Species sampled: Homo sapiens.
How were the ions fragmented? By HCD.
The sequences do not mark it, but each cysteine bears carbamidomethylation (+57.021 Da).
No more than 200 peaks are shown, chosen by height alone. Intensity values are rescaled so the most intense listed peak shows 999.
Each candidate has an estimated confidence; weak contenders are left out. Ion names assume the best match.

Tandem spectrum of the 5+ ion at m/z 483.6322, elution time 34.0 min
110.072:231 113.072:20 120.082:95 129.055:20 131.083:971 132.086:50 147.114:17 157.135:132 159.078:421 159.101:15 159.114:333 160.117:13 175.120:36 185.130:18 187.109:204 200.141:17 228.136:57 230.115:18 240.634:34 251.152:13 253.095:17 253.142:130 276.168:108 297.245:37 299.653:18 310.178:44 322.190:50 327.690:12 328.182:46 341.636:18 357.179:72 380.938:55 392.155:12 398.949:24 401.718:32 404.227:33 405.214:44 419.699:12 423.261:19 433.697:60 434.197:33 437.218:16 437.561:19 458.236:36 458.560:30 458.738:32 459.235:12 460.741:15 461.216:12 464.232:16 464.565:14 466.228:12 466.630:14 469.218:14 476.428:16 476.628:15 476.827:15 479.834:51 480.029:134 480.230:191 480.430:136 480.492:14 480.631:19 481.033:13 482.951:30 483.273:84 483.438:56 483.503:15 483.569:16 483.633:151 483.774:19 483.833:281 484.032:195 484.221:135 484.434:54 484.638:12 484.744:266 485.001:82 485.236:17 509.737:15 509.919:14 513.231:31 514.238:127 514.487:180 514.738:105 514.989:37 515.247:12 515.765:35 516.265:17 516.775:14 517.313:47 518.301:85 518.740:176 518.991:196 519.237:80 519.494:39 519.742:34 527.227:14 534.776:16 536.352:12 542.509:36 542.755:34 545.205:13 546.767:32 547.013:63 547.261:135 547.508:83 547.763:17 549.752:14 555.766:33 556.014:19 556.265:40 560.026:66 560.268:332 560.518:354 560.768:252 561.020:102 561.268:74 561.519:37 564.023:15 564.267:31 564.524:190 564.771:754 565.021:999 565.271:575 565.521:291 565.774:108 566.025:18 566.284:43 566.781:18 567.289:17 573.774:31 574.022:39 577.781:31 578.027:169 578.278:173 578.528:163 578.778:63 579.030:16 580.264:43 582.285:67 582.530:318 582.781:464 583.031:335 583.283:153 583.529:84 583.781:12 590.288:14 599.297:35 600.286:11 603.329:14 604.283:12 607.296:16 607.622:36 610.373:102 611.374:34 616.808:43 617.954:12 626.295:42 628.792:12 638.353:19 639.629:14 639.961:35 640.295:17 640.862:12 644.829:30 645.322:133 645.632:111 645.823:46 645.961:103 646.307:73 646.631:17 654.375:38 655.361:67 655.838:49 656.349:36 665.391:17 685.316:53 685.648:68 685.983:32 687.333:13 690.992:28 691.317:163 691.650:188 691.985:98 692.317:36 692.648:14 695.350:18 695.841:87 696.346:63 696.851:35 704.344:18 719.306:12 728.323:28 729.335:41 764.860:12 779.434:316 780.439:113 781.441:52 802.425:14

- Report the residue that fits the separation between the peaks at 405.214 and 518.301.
  Observed difference: 113.087. Matching residue: leucine or isoleucine (L/I). Residue mass: 113.084.

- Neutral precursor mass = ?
  2413.125 Da, the result of (m/z minus 1.00728) times 5.

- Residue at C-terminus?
  Arginine, symbol R.

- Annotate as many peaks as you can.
  131.083: a(2)
159.078: b(2)
483.833: precursor^5 iso1
110.072: immonium H
484.032: precursor^5 iso2
480.230: precursor-NH3^5
691.650: y(17)+++ iso1
691.317: y(17)+++
483.633: precursor^5
480.430: precursor-NH3^5 iso1
480.029: precursor-H2O^5
645.322: y(11)++
645.632: y(16)+++
276.168: y(2)
645.961: y(16)+++ iso1
691.985: y(17)+++ iso2
120.082: immonium F
695.841: y(12)++
518.301: y(4)
655.361: y(5)
696.346: y(12)++ iso1
132.086: a(2) iso1
322.190: AIH internal
645.823: y(11)++ iso1
328.182: y(5)++
405.214: y(3)
566.284: y(9)++
616.808: y(10)++
175.120: y(1)
692.317: y(17)+++ iso3
696.851: y(12)++ iso2
515.765: y(8)++
240.634: b(5)++
401.718: y(6)++
480.631: precursor-NH3^5 iso2
566.781: y(9)++ iso1
230.115: b(3)
516.265: y(8)++ iso1
464.232: y(12)+++
437.218: AIHD internal
509.919: y(13)+++
802.425: y(6)
464.565: y(12)+++ iso1
687.333: y(12)-NH3++
545.205: HDYE internal
466.228: y(20)^5

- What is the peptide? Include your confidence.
  SAAIHDYEHTGTTNNFHIQ[+0.9840]TR, highly likely